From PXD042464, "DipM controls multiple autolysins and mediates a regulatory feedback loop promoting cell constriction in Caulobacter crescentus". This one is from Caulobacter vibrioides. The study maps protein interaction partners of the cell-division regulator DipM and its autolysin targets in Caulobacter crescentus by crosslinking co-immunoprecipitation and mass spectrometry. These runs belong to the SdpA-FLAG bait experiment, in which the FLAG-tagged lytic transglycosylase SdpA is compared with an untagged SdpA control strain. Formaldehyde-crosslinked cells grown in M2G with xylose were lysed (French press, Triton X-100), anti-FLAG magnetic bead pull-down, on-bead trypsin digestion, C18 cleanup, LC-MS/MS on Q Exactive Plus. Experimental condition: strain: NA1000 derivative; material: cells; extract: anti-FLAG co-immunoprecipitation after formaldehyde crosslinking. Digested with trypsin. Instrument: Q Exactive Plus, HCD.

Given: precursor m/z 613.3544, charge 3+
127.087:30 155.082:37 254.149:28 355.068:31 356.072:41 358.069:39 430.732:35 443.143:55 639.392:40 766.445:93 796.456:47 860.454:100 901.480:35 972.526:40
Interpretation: KGVAVPDVVIPM[Oxidation]SPLTAK (60%) / something unlisted (40%)
Measured neutral mass: 1837.041 Da
Peak identities:
127.087 30 n/a
155.082 37 n/a
254.149 28 n/a
355.068 31 n/a
356.072 41 n/a
358.069 39 n/a
430.732 35 y8^2
443.143 55 n/a
639.392 40 n/a
766.445 93 b8
796.456 47 y8-CH4SO
860.454 100 y8
901.480 35 n/a
972.526 40 n/a